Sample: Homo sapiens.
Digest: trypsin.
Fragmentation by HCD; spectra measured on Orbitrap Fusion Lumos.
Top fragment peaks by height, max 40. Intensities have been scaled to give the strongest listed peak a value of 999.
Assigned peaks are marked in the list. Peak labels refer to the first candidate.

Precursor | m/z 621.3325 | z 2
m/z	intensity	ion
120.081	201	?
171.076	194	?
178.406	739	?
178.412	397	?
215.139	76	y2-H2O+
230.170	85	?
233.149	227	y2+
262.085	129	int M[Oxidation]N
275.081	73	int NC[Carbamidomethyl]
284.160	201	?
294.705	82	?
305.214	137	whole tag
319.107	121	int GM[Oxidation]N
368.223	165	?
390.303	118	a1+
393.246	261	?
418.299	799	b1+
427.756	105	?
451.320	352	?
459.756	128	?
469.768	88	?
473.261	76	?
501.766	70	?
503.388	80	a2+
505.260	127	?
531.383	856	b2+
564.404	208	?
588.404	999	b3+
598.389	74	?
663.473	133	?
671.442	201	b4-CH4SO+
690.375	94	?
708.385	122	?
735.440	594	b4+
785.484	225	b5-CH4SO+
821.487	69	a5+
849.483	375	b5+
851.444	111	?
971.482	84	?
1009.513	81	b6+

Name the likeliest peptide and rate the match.
[TMTpro]-LIGM[Oxidation]NC[Carbamidomethyl]TL
Estimated probability: 99%
Not ruled out: none in contention

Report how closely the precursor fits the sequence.
+2.0 ppm, based on a calculated m/z of 621.3313.